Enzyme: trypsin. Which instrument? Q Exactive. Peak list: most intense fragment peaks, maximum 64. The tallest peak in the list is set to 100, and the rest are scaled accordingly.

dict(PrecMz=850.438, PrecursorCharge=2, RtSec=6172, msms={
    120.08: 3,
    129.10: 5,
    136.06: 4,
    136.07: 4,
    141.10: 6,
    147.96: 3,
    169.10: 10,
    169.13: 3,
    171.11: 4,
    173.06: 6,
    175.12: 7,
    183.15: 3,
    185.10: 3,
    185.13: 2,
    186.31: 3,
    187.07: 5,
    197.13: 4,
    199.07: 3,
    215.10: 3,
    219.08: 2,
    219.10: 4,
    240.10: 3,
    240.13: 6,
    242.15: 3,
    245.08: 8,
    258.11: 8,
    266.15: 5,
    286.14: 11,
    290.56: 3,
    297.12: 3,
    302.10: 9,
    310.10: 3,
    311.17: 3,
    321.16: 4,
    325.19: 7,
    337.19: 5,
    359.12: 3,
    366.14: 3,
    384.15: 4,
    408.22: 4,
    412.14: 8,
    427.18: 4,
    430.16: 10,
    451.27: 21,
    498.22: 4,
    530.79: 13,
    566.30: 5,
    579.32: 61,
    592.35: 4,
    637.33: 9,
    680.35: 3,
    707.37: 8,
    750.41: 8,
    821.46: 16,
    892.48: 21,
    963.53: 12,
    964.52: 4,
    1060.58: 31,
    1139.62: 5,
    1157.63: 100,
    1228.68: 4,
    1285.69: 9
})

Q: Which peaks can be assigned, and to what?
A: y1+ = 175.12; y3+ = 451.27; y4+ = 566.30; y5+ = 637.33; y6+ = 750.41; y7+ = 821.46; y8+ = 892.48; y9+ = 963.53; y10+ = 1060.58; y10++ = 530.79; y11+ = 1157.63; y11++ = 579.32; y12+ = 1228.68; y13+ = 1285.69; b2+ = 171.11; b3+ = 286.14; y2-NH3+ = 321.16; y11-H2O+ = 1139.62; int(AP-CO) = 141.10; int(AP) = 169.10; int(GD) = 173.06; int(AL) = 185.13; int(EG) = 187.07; int(EGA-H2O) = 240.10; int(PAA) = 240.13; int(DE) = 245.08; int(EGA) = 258.11; int(APP) = 266.15; int(GDE) = 302.10; int(PAAA) = 311.17; int(APPA) = 337.19; int(GDEG) = 359.12; int(PPAAA) = 408.22; imm(Y) = 136.07

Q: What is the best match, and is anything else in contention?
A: IGDEGAPPAAALADIYR (confidence 0.99)

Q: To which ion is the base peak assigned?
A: That peak, m/z 1157.63, is y11+: the last 11 residues (PPAAALADIYR), charge 1+.

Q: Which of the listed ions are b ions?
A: b2 and b3.

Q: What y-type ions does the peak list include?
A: y1, y3, y4, y5, y6, y7, y8, y9, y10, y11, y12 and y13.